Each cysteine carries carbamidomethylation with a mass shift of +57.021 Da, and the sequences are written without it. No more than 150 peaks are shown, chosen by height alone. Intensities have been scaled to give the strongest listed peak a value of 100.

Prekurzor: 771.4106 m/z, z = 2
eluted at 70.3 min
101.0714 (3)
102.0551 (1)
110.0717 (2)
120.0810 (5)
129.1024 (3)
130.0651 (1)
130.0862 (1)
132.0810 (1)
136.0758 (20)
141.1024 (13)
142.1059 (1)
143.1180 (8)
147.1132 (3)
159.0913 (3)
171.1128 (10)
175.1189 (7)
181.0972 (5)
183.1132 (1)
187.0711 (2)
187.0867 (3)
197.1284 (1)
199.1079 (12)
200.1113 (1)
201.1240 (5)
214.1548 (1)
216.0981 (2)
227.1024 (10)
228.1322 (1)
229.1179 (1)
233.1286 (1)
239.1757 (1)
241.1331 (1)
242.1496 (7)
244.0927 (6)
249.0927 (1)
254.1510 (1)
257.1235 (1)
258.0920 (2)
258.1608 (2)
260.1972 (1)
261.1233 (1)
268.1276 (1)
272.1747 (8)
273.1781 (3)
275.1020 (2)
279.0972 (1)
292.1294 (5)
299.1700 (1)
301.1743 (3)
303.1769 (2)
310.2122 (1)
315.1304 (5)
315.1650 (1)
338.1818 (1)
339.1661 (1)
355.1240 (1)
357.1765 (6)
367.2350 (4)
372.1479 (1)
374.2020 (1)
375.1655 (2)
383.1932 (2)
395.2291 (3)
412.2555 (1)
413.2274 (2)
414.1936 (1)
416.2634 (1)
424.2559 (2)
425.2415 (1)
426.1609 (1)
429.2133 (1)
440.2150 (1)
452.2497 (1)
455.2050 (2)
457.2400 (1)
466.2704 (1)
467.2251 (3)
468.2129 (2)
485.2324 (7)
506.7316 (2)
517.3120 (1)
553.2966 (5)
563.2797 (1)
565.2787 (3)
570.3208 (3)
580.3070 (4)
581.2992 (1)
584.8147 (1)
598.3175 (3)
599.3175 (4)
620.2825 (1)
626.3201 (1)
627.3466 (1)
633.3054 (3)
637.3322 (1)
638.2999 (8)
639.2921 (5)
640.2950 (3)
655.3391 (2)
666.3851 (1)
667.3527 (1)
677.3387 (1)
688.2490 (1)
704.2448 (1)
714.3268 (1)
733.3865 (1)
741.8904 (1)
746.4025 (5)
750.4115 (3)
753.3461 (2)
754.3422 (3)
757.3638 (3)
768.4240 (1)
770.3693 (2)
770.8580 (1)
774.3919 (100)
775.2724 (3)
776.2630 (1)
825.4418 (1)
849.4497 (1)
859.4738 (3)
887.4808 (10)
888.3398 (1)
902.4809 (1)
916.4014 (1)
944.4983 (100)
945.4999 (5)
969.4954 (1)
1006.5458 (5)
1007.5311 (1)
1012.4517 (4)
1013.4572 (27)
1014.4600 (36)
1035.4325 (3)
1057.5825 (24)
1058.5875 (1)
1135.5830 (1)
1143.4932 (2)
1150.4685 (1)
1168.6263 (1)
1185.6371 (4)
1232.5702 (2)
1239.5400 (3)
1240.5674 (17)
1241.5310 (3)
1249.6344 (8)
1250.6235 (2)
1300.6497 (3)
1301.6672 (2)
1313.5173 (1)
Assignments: 175.1189: y1 | 303.1769: y2 | 416.2634: y3 | 517.3120: y4 | 677.3387: y5 | 774.3919: y6 | 887.4808: y7 | 944.4983: y8 | 1057.5825: y9 | 1185.6371: y10 | 171.1128: b2 | 242.1496: b3 | 357.1765: b4 | 485.2324: b5 | 598.3175: b6 | 655.3391: b7 | 768.4240: b8 | 757.3638: y6-NH3 | 584.8147: y10-NH3++ | 339.1661: b4-H2O | 467.2251: b5-H2O | 468.2129: b5-NH3 | 580.3070: b6-H2O | 637.3322: b7-H2O | 750.4115: b8-H2O | 143.1180: a2 | 214.1548: a3 | 457.2400: a5 | 570.3208: a6 | 627.3466: a7 | 187.0711: internal-AD | 216.0981: internal-DQ-CO | 244.0927: internal-DQ | 258.0920: internal-PC | 299.1700: internal-QIG | 315.1304: internal-ADQ | 412.2555: internal-QIGL | 101.0714: immonium Q | 945.4999: y8 isotope | 1058.5875: y9 isotope
Proposed sequence: GLADQIGLPCTLQR 99%
Mass error: +2.3 ppm | Explained intensity: 50% | Cleavages seen: 12 of 13 | Protein's organism: Drosophila melanogaster

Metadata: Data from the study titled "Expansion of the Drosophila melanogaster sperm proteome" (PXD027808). The sample was sourced from Drosophila melanogaster. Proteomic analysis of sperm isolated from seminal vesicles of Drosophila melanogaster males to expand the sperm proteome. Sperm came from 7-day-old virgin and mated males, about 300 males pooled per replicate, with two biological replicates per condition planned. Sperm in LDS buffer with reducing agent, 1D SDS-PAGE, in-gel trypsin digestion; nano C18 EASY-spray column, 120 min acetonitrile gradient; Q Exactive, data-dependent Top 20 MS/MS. The sample: strain: w1118; material: sperm from seminal vesicles; time: 7 days old; medium: cornmeal medium. Proteins were cut into peptides with trypsin. Mass spectrometer: Q Exactive.